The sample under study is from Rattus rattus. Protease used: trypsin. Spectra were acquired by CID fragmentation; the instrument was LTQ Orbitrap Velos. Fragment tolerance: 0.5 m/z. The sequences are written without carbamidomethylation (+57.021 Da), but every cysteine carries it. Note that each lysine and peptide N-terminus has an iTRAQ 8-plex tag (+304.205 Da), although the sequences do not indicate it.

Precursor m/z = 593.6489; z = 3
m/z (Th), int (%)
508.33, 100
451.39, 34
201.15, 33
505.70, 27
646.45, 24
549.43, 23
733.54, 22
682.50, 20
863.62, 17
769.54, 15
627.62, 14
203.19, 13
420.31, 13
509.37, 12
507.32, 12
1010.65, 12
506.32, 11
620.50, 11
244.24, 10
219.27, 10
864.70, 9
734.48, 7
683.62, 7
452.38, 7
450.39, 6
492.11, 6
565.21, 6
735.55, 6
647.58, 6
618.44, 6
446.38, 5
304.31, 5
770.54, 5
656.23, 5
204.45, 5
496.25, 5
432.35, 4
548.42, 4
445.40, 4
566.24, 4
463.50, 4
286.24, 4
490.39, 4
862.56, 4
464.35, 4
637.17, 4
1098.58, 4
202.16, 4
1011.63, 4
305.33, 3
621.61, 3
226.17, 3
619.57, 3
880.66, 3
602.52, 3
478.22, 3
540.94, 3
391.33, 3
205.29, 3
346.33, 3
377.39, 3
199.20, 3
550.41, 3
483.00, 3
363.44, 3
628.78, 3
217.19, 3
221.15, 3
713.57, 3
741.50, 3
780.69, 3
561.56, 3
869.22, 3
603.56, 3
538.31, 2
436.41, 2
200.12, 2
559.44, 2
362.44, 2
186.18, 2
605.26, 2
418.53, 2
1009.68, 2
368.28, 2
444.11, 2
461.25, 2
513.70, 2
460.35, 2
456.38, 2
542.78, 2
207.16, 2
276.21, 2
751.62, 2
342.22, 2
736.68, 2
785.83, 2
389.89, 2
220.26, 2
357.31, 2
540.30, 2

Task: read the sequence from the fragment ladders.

The precursor's neutral mass is 1777.925 Da, given m/z 593.6489 and charge 3+.

Series: y; read from: C-terminus; start: water plus a proton (19.018):
y1 451.39: +432.37 = K(+304.21)
y2 508.33: +56.94 = G
y4 682.50: +174.17 = a mass that would fit S + S
y5 769.54: +87.04 = S
Step from the last y ion to MH+: 1009.39 = an unassigned stretch

b-ion ladder, read starting at the N-terminus, from a single proton (1.007):
b1 420.31: +419.30 = D with the terminal +304.21
b2 507.32: +87.01 = S
b3 620.50: +113.18 = L/I
b5 863.62: +243.12 = a gap (could be D + Q, or E + N, or G + W, or R + S, in either order)
b6 1010.65: +147.03 = F

Reading, N- to C-terminus: DSL<gap 243.12>FS<gap 174.17>GK (unresolved stretches are given as masses). I and L are not distinguished.

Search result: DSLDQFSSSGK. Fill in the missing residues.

DQ weighs 243.086, for the gap of 243.12.
SS weighs 174.064, for the gap of 174.17.
Whole peptide: calculated 1777.931 Da, measured 1777.925.

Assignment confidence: 99%
Interpreted peaks:
| m/z | ion |
|---|---|
| 508.33 | y2 |
| 451.39 | y1 |
| 505.70 | b6++ |
| 549.43 | b7++ |
| 682.50 | y4 |
| 863.62 | b5 |
| 769.54 | y5 |
| 627.62 | b9-H2O++ |
| 420.31 | b1 |
| 509.37 | y2 M+1 |
| 507.32 | b2 |
| 1010.65 | b6 |
| 620.50 | b3 |
| 864.70 | b5 M+1 |
| 683.62 | y4 M+1 |
| 452.38 | y1 M+1 |
| 770.54 | y5 M+1 |
| 1011.63 | b6 M+1 |
| 621.61 | b3 M+1 |